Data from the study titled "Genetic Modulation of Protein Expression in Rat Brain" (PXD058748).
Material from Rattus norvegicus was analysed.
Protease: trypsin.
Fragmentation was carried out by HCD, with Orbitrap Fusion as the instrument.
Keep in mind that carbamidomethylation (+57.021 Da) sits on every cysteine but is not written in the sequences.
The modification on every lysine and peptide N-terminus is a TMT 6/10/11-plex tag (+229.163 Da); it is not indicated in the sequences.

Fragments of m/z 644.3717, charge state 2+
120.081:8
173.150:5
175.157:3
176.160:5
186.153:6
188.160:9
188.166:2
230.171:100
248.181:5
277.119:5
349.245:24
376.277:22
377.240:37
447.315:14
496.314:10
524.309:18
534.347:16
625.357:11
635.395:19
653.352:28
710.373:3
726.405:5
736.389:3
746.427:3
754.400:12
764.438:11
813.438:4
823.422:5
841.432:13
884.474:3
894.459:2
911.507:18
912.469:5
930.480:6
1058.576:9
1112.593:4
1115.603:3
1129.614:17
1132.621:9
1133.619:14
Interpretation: FFETSAK 0.99
Elemental formula: C55[13C]8H96N10[15N]2O16 | Mass error: +0.9 ppm | Matched intensity: 80% | Measured neutral mass: 1286.729 Da
Marked peaks:
y1 376.277
y2 447.315
y3 534.347
y4 635.395
y5 764.438
y6 911.507
b1 377.240
b2 524.309
b3 653.352
b4 754.400
b5 841.432
b6 912.469
y5-H2O 746.427
b4-H2O 736.389
b5-H2O 823.422
b6-H2O 894.459
a1 349.245
a2 496.314
a3 625.357
a4 726.405
a5 813.438
a6 884.474
internal FE 277.119
immonium F 120.081
tag ion 230.171